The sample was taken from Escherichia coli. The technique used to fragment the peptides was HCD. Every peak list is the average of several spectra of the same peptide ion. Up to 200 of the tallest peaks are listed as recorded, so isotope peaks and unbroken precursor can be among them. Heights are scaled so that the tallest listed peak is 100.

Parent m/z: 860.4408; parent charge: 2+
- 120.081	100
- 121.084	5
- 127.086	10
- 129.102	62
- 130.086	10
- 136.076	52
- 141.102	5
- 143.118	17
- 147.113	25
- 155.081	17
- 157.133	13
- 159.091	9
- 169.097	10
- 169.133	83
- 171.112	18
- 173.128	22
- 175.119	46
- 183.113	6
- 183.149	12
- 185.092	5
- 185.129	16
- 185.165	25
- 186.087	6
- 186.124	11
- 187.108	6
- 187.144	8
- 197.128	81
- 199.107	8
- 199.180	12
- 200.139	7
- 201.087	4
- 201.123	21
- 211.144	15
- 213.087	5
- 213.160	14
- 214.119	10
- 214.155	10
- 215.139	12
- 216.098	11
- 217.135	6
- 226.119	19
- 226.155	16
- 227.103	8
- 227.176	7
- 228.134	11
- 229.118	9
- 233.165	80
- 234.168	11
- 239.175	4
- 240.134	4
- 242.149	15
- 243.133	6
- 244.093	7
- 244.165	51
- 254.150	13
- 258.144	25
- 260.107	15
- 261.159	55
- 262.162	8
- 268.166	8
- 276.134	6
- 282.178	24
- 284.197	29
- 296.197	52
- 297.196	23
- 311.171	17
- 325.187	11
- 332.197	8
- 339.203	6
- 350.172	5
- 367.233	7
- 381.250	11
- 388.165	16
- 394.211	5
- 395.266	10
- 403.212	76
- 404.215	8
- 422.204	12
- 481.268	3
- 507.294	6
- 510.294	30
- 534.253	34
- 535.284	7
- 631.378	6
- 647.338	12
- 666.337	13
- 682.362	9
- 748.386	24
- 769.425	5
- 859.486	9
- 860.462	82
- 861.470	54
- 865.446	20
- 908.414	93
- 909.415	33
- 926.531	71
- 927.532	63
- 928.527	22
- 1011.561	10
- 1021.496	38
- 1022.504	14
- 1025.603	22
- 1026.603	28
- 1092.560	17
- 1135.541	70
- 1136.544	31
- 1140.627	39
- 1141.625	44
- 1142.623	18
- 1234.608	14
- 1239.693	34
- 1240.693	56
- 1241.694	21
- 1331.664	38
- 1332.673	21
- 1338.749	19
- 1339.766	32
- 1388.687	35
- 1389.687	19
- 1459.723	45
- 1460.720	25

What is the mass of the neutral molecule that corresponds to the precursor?
1718.867 Da = 2 × (m/z − 1.00728).

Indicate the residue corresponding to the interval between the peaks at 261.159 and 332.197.
The distance between the peaks is 71.038, which fits the residue mass of alanine (A), 71.037.

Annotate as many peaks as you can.
175.119 → y1 +R
403.212 → y3 +PM
534.253 → y4 +M
647.338 → y5 +L
748.386 → y6 +T
908.414 → y7 +C(cam)
1021.496 → y8 +I
1135.541 → y9 +N
1234.608 → y10 +V
1331.664 → y11 +P
666.337 → y11++
1388.687 → y12 +G
1459.723 → y13 +A
261.159 → b2 +FL
332.197 → b3 +A
682.362 → b7-NH3
233.165 → a2
226.119 → AGP internal
242.149 → LAG internal
254.150 → GPV internal
311.171 → PVN internal
325.187 → AGPV internal
339.203 → LAGP internal
388.165 → NIC(cam) internal
120.081 → imm(F)
121.084 → imm(F) isotope
234.168 → a2 isotope
262.162 → b2 isotope
404.215 → y3 isotope
909.415 → y7 isotope
1022.504 → y8 isotope
1136.544 → y9 isotope
1332.673 → y11 isotope
1389.687 → y12 isotope
1460.720 → y13 isotope

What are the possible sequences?
FLAGPVNIC(cam)TLMPMR
Posterior probability: 99%
Not ruled out: none close

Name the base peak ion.
m/z 120.081 is labelled imm(F), which refers to the immonium ion of phenylalanine.

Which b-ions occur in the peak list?
b2 and b3.

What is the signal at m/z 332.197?
The peak at m/z 332.197 comes from b3, that is, the first 3 residues (FLA), charge 1+.

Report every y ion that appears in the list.
y1, y3, y4, y5, y6, y7, y8, y9, y10, y11, y12 and y13.